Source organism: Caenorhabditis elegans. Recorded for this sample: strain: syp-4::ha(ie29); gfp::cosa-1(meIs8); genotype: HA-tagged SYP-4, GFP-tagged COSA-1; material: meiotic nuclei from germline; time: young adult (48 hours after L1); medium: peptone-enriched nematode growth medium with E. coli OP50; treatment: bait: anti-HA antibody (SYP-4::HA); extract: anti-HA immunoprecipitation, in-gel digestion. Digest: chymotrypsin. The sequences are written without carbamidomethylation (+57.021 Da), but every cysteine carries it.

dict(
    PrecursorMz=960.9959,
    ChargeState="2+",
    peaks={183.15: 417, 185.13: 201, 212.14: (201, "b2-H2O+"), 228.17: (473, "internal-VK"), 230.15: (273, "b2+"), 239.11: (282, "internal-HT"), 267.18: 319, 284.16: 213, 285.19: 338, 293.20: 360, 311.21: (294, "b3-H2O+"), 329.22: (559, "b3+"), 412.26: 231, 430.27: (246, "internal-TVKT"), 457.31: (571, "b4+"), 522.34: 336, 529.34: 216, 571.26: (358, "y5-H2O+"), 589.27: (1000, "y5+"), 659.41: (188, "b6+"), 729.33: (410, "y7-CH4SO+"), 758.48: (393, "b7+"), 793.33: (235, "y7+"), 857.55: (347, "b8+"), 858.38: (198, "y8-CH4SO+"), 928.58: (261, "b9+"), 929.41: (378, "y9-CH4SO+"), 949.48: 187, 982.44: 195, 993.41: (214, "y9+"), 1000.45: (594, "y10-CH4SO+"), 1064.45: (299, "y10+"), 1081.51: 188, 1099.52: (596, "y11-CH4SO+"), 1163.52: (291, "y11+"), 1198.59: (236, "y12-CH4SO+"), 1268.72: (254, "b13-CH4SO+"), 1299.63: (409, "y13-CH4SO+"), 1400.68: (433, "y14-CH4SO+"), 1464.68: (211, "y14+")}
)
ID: KTVKTTVVAAEGM[+15.9949]HTGQF, probability 99%
Chemical formula: C83H137N23O27S
Mass error: -0.1 ppm
Bond coverage: 9 of 17
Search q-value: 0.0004
Protein: Large ribosomal subunit protein uL2 (rpl-8, Q9XVF7)
Residues: 70-87
Precursor neutral mass: 1919.977 Da